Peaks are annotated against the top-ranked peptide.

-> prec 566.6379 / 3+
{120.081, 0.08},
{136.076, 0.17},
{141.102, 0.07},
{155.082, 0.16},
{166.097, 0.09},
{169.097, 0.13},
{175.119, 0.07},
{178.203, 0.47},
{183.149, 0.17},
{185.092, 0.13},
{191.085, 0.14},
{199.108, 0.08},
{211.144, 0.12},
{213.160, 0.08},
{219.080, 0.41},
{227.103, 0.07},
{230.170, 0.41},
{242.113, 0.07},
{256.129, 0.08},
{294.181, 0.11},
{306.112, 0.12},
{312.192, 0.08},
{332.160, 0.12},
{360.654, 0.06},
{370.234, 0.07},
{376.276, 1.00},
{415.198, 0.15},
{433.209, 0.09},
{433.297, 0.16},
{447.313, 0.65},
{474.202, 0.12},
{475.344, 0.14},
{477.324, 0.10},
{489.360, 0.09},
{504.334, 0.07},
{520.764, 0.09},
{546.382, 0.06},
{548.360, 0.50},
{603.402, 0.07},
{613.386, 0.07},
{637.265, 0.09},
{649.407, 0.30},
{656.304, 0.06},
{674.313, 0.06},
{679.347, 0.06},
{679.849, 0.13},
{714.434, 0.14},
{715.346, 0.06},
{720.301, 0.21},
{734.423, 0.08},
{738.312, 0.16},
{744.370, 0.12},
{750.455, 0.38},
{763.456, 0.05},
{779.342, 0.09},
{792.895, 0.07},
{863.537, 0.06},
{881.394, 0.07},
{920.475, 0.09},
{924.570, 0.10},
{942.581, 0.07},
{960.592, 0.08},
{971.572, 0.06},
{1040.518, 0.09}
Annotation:
imm. Y: 136.076
PA-CO internal: 141.102
b2-CH4SO: 155.082
PA internal: 169.097
PL-CO internal: 183.149
SP internal: 185.092
a2: 191.085
TP internal: 199.108
PL internal: 211.144
b2: 219.080
whole tag: 230.170
b3-CH4SO: 242.113
ASP internal: 256.129
TPL-H2O internal: 294.181
b3: 306.112
TPL internal: 312.192
PAY internal: 332.160
y1: 376.276
PAYT internal: 433.209
y2: 447.313
b5: 474.202
y3: 548.360
b6: 637.265
y4: 649.407
b7-CH4SO: 674.313
b7-H2O: 720.301
b7: 738.312
y5: 750.455
y6: 863.537
y7-H2O: 942.581
y7: 960.592
Top candidate: M[Oxidation]ASPAYTPLTTTAK[TMT6plex]
Match confidence: 0.99
Chemical formula: C72[13C]4H125N16[15N]O24S
Precursor mass error: +0.6 ppm
Intensity explained: 66%
Backbone bonds with an ion: 11 of 13
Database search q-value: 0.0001
Protein match: Liprin-beta-2 (Ppfibp2, O35711)
Residues: 803-816
Taxon: Mus musculus
Observed mass: 1696.892 Da
Residues whose order the peaks leave open: M1-A2, P4-A5

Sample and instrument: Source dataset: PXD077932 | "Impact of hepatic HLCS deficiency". The analysed material came from Mus musculus. Conditions of this sample: run type: fraction series; material: liver; genotype: Hlcs floxed; time: 24 h fasted; tmt mix: eGFP-injected control and iCre-injected Hlcs liver knockout; fraction: 16. The protease here was trypsin. For these measurements the instrument was Orbitrap Fusion Lumos and fragmentation was done by HCD.